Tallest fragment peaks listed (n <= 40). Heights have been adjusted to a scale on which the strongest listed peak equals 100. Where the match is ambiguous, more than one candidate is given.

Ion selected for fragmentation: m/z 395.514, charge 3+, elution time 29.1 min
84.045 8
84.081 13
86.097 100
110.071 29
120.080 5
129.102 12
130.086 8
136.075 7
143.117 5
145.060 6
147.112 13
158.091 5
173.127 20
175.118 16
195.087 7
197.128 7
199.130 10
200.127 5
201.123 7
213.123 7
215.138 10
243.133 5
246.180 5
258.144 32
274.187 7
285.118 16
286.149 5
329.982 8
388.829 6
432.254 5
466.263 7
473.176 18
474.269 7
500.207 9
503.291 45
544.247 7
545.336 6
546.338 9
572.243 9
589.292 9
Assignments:
y2 +HE	285.118
y4 +SQ	500.207
b2 +HG	195.087
b4 +YD	473.176
b5 +V	572.243
a5	544.247
imm. E-H2O	84.045
imm. L/I	86.097
imm. H	110.071
imm. Y	136.075
Best hit: HGYDVLSQHE
Estimated confidence: 99%
Alternative assignments: none close
PTMs: none | Chemical formula: C51H73N15O18 | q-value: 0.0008 | From protein: GDP-mannose 4,6-dehydratase (gmd, A0A0K2GG40) | Protein's organism: Nitrospira moscoviensis | Residues the ladder does not order: H1-G2, Y3-D4, S7-Q8, H9-E10

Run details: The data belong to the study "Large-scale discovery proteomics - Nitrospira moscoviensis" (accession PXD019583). The sample originates from Nitrospira moscoviensis. Conditions of this sample: run type: fraction series; strain: M-1; genome: NZ_CP011801.1; material: cells; medium: NOB mineral salts medium with nitrite; setting: membrane bioreactor, steady state; extract: soluble protein fraction, high pH reversed-phase fractionated; fraction: high pH fraction 2. Digestion: trypsin. The instrument was Q Exactive.